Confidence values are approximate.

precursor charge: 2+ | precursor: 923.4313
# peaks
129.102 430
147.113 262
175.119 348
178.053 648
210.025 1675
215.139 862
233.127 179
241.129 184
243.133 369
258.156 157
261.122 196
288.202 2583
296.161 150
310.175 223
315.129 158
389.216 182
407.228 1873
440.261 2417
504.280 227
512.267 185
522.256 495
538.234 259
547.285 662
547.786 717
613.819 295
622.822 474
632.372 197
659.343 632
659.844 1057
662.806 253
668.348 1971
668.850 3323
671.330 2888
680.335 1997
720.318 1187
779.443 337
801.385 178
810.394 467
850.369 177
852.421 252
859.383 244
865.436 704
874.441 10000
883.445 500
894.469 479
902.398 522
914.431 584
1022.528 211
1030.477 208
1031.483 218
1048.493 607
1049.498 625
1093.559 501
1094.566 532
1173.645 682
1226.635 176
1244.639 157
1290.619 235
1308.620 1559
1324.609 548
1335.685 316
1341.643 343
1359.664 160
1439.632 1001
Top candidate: no reliable match
Observed mass: 1844.848 Da

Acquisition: Organism: Mus musculus. Experimental condition: strain: E14TG2a embryonic stem cells; material: nuclear extract; genotype: control (no tagged E2F6); treatment: anti-HA immunoprecipitation. Instrument of acquisition: Q Exactive Plus.